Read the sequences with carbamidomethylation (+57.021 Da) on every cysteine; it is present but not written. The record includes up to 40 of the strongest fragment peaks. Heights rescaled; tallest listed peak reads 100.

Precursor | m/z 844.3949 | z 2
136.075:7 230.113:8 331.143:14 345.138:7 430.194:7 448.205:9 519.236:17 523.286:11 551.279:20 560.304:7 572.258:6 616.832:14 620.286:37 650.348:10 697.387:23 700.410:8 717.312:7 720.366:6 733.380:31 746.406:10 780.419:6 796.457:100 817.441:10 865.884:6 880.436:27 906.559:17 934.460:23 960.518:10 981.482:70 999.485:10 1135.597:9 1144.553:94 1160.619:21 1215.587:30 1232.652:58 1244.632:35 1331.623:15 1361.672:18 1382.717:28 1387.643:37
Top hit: AGATGDAYTFLTAEDGK (secure)
PTMs: none; Theoretical neutral mass: 1686.7737 Da; Error: +0.9 ppm; Matched intensity: 43%; Source protein: RNA helicase (PPAR00522_LOCUS8497, A0A7S0YC64); Measured neutral mass: 1686.775 Da; Stretches of unproven order: A1-T4, G5-D6, E14-K17
Fragment annotation: {"immonium Y": 136.075, "int GAT": 230.113, "int ATGD": 345.138, "y4-H2O+": 430.194, "y4+": 448.205, "y5+": 519.236, "y6+": 620.286, "y7+": 733.380, "y8+": 880.436, "y9+": 981.482, "y10+": 1144.553, "y11+": 1215.587, "y13+": 1387.643}

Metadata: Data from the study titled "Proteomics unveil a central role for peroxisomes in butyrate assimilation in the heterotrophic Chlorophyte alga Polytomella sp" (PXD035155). Taxon: Polytomella sp. SAG 198.80. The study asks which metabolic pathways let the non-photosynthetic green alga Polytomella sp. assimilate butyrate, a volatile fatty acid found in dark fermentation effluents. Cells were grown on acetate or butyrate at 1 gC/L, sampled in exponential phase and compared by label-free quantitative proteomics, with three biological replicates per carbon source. The sample: strain: SAG 198.80; material: cells; medium: HBP medium with butyrate (1 gC/L); time: exponential growth phase. Proteolysis: trypsin. The data come from Q Exactive HF.